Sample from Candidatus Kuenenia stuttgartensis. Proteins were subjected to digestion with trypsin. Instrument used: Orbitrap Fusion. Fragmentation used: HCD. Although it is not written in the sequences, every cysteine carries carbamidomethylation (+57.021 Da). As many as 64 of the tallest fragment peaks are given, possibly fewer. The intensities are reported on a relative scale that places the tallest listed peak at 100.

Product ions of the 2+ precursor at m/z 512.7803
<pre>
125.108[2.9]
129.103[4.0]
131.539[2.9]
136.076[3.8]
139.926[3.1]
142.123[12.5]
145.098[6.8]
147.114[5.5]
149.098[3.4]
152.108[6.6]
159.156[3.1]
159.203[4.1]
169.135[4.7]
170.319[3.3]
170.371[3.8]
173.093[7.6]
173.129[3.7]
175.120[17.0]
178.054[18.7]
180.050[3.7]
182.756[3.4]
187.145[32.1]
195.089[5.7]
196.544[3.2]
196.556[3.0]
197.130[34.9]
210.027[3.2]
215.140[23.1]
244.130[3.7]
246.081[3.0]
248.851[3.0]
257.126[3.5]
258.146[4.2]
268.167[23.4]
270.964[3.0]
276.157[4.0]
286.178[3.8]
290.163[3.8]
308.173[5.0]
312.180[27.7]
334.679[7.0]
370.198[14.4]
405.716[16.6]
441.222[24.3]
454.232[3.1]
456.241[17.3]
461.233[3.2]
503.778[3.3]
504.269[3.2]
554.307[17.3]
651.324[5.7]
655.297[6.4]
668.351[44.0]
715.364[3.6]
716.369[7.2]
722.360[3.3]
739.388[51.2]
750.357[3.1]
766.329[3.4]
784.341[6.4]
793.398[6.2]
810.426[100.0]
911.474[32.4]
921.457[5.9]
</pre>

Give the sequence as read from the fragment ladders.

For the precursor at m/z 512.7803 in charge state 2+, the neutral mass is 1023.546 Da.

The y series is read from the C-terminus and starts from water plus a proton (19.018):
y1 175.120: +156.102 = R
y2 312.180: +137.060 = H
y3 441.222: +129.042 = E
y4 554.307: +113.085 = L/I
y5 668.351: +114.044 = N
y6 739.388: +71.037 = A
y7 810.426: +71.038 = A
y8 911.474: +101.048 = T
Whole peptide (MH+) minus the last y ion: 113.08 = L/I

b ions: N-terminus first, starting mass one proton (1.007):
b2 215.140: +214.133 = a gap that may be L/I + T (this step gives no order)
b3 286.178: +71.038 = A

The peptide that matches is LTAANIEHR, with a calculated mass of 1023.546 Da. Caveat: nothing in these steps tells L from I.

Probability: 0.99
Peak labels: y7+ (810.43); y6+ (739.39); y5+ (668.35); b2-H2O+ (197.13); y8+ (911.47); a2+ (187.15); y2+ (312.18); y3+ (441.22); b3-H2O+ (268.17); b2+ (215.14); y8++ (456.24); y4+ (554.31); y1+ (175.12); y7++ (405.72); y6++ (370.20); int(TA) (173.09); y5++ (334.68); int(TA-CO) (145.10); y7-NH3+ (793.40); y5-NH3+ (651.32); b3+ (286.18); int(TAA) (244.13); int(AAN) (257.13); y6-NH3+ (722.36); p-H2O++ (503.78); p-NH3++ (504.27); b5-NH3+ (454.23)